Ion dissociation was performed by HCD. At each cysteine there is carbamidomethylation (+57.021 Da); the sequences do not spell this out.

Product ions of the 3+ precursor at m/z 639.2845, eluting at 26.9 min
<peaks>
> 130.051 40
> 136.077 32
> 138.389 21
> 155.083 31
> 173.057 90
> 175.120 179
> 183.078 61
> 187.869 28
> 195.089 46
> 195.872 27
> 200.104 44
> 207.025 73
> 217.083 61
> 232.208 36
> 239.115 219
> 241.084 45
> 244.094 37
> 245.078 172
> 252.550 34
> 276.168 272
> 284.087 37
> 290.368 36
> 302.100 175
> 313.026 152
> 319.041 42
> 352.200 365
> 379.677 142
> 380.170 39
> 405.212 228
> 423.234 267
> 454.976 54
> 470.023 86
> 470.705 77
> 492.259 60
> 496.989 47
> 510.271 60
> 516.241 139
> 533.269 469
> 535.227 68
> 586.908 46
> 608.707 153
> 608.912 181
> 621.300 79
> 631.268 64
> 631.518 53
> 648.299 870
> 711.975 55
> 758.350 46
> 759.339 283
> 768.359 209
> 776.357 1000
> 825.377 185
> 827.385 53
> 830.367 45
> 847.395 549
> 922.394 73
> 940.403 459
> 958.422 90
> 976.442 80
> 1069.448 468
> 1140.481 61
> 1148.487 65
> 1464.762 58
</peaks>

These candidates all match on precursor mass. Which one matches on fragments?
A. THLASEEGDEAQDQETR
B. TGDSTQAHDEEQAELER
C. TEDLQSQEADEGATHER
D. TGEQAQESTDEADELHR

A, i.e. THLASEEGDEAQDQETR.

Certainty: confident, 99%
Labelled peaks: 776.36 is y6 | 648.30 is y5 | 847.40 is y7 | 533.27 is y4 | 1069.45 is b10 | 940.40 is b9 | 352.20 is b3 | 276.17 is y2 | 423.23 is b4 | 405.21 is y3 | 239.12 is b2 | 768.36 is b7 | 825.38 is b8 | 175.12 is y1 | 302.10 is internal EGD | 245.08 is internal DE | 379.68 is y6-H2O²⁺ | 516.24 is y4-NH3 | 173.06 is internal GD | 958.42 is y8-H2O | 976.44 is y8 | 621.30 is b6-H2O | 470.71 is b9²⁺ | 922.39 is b9-H2O | 535.23 is b10²⁺ | 1148.49 is y10 | 631.27 is y5-NH3 | 1140.48 is b11 | 217.08 is internal SE | 492.26 is b5-H2O | 510.27 is b5 | 758.35 is y6-H2O | 830.37 is y7-NH3 | 200.10 is internal AQ | 380.17 is y6-NH3²⁺ | 244.09 is internal QD | 284.09 is internal EGD-H2O